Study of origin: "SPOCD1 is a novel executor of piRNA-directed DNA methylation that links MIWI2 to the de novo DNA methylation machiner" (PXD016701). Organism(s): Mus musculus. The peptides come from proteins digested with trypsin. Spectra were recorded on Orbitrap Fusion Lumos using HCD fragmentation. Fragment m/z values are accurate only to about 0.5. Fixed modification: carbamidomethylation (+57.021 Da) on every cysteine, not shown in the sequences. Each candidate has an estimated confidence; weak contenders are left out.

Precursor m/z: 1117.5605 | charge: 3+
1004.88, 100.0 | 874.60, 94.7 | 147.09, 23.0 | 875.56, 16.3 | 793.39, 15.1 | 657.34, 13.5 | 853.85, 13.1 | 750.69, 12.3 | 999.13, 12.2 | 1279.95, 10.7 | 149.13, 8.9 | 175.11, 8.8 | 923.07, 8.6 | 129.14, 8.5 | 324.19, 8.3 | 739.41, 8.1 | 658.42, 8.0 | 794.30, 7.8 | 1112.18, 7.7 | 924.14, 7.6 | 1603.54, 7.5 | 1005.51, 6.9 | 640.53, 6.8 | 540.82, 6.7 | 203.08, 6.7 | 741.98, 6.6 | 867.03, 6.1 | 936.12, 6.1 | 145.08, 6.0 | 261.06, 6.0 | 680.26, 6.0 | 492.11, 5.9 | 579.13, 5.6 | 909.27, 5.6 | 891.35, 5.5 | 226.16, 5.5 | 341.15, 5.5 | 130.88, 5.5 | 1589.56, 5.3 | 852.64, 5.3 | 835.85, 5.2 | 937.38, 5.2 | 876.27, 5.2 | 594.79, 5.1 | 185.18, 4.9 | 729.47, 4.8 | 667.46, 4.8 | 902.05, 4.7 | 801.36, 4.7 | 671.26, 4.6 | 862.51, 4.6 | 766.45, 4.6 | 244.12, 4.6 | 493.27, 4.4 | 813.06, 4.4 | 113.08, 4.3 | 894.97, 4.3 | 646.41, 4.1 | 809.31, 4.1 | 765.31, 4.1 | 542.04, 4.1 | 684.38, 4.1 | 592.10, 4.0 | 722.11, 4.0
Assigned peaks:
145.08 y2²⁺
175.11 y1
657.34 y6
680.26 b6
750.69 y14²⁺
793.39 b7
794.30 b7 M+1
853.85 y24³⁺
867.03 b16-H2O²⁺
874.60 y16²⁺
923.07 y17-H2O²⁺
1004.88 y28³⁺
1279.95 y24²⁺
1603.54 b15
Rank 1: (-17.03)-QLDPSRLPGINCGPDFTPSFANLGRPALSNR (fairly high)
Modifications: cyclisation to pyroglutamate on the N-terminus; Chemical formula: C146H228N44O45S; Matched intensity: 50%; Bonds covered: 8 of 30; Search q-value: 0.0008; Source protein: Eukaryotic translation initiation factor 4 gamma 1 (Eif4g1, Q6NZJ6); Protein positions: 655-685; Measured neutral mass: 3349.660 Da